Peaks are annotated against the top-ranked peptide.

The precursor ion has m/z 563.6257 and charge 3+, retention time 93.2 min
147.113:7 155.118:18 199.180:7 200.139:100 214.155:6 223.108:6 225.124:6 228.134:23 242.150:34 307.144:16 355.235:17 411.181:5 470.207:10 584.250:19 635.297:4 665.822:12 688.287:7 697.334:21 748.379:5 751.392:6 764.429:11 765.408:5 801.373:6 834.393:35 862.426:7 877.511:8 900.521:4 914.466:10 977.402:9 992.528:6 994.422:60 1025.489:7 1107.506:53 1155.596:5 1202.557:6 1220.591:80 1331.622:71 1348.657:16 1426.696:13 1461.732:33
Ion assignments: y1 = 147.11, y2 = 307.14, y3 = 470.21, y4 = 584.25, y5 = 697.33, y6 = 834.39, y7 = 994.42, y8 = 1107.51, y9 = 1220.59, y10 = 1348.66, y11 = 1461.73, b2 = 228.13, b8 = 992.53, y7-NH3 = 977.40, y10-NH3 = 1331.62, a2 = 200.14, internal-IQ-CO = 214.16, internal-IQ = 242.15, internal-IIQ = 355.24, internal-LC[Carbamidomethyl]H = 411.18
Proposed sequence: [Carbamidomethyl]-GIIQLLC[Carbamidomethyl]HLNYC[Carbamidomethyl]K - 0.65
Precursor neutral mass: 1687.855 Da

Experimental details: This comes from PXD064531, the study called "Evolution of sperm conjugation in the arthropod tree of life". Conditions of this sample: organism: Cuerna striata; material: spermatostyles (pooled from several males); extract: SDS-PAGE gel slice, in-gel tryptic digest; fraction: gel slice 3. enzyme=trypsin. MS used: Orbitrap Fusion Lumos.